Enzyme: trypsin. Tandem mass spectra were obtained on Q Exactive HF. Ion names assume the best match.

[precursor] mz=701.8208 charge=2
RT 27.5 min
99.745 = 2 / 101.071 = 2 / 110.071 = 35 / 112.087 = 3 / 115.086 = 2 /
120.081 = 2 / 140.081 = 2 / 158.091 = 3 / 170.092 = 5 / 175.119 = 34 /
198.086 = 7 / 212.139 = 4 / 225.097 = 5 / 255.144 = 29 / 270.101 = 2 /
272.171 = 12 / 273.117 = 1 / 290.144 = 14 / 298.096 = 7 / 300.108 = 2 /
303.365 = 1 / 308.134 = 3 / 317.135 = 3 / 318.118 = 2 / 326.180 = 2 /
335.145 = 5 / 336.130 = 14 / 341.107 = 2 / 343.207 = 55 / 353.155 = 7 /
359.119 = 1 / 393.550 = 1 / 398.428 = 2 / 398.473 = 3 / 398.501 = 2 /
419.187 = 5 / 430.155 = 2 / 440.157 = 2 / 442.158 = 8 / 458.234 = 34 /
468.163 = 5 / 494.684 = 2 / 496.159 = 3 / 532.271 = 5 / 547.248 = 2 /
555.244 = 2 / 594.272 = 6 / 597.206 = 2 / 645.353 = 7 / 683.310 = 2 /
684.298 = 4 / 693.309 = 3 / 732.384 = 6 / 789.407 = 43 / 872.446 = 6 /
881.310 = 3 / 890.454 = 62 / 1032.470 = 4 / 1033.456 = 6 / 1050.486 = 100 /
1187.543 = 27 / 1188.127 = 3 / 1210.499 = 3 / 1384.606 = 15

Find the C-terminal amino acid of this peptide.
R = arginine.

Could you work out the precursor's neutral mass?
With 1.00728 as the proton mass, (m/z − 1.00728) × 2 = 1401.627 Da.

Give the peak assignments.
{"175.119": "y1", "290.144": "y2", "419.187": "y3", "532.271": "y4", "645.353": "y5", "732.384": "y6", "789.407": "y7", "890.454": "y8", "1050.486": "y9", "1187.543": "y10", "594.272": "y10(2+)", "353.155": "b3", "336.130": "b6(2+)", "158.091": "y1-NH3", "273.117": "y2-NH3", "872.446": "y8-H2O", "1032.470": "y9-H2O", "1033.456": "y9-NH3", "198.086": "b2-H2O", "335.145": "b3-H2O", "496.159": "b4-NH3", "597.206": "b5-NH3", "101.071": "a1", "693.309": "prec-NH3(2+)", "225.097": "int(SH)", "270.101": "int(HC[+57.0215]-CO)", "298.096": "int(HC[+57.0215])", "110.071": "Imm-H", "112.087": "Imm-R-NH3"}

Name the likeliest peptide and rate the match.
QSHC[+57.0215]TGSLLEDR
Confidence in the match: 0.99

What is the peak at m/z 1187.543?
That peak, m/z 1187.543, is y10: the last 10 residues (HCTGSLLEDR), charge 1+.